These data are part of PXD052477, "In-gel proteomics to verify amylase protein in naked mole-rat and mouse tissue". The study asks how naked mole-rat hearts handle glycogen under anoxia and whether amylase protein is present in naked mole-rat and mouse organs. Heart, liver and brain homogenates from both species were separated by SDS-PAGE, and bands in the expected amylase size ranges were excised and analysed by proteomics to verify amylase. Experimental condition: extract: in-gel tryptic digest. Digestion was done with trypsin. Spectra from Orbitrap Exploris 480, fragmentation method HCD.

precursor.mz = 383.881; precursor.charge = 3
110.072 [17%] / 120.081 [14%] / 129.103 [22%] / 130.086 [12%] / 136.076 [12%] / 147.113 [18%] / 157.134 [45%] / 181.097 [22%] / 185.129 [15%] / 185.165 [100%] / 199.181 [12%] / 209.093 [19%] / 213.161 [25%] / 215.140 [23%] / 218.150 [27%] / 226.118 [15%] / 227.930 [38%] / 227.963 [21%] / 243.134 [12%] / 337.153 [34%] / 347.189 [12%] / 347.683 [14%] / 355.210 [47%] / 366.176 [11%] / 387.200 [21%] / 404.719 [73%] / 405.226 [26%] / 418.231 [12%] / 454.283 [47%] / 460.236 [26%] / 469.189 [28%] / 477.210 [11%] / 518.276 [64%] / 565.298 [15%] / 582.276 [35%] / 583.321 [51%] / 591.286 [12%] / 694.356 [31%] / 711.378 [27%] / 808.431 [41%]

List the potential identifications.
1) VIEPQEVHAK, near certain

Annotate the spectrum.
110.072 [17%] immonium H / 120.081 [14%] unassigned / 129.103 [22%] y1-H2O+ / 130.086 [12%] y1-NH3+ / 136.076 [12%] unassigned / 147.113 [18%] y1+ / 157.134 [45%] unassigned / 181.097 [22%] unassigned / 185.129 [15%] unassigned / 185.165 [100%] a2+ / 199.181 [12%] unassigned / 209.093 [19%] unassigned / 213.161 [25%] b2+ / 215.140 [23%] int(IE-CO) / 218.150 [27%] y2+ / 226.118 [15%] int(PQ) / 227.930 [38%] unassigned / 227.963 [21%] unassigned / 243.134 [12%] int(IE) / 337.153 [34%] unassigned / 347.189 [12%] y6-H2O++ / 347.683 [14%] y6-NH3++ / 355.210 [47%] y3+ / 366.176 [11%] int(EVH) / 387.200 [21%] unassigned / 404.719 [73%] y7++ / 405.226 [26%] unassigned / 418.231 [12%] unassigned / 454.283 [47%] y4+ / 460.236 [26%] y8-H2O++ / 469.189 [28%] unassigned / 477.210 [11%] unassigned / 518.276 [64%] unassigned / 565.298 [15%] unassigned / 582.276 [35%] unassigned / 583.321 [51%] y5+ / 591.286 [12%] int(PQEVH) / 694.356 [31%] y6-NH3+ / 711.378 [27%] y6+ / 808.431 [41%] y7+

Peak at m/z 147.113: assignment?
m/z 147.113: y1+, the last residue (K), charge 1+.

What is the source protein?
Methanethiol oxidase (GW7_10561, G5AK02, Heterocephalus glaber), residues 143 to 152 (shared; other genes: 1).

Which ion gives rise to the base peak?
m/z 185.165, ion a2+, the first 2 residues (VI), charge 1+, minus CO.

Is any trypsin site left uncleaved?
Missed cleavages: none.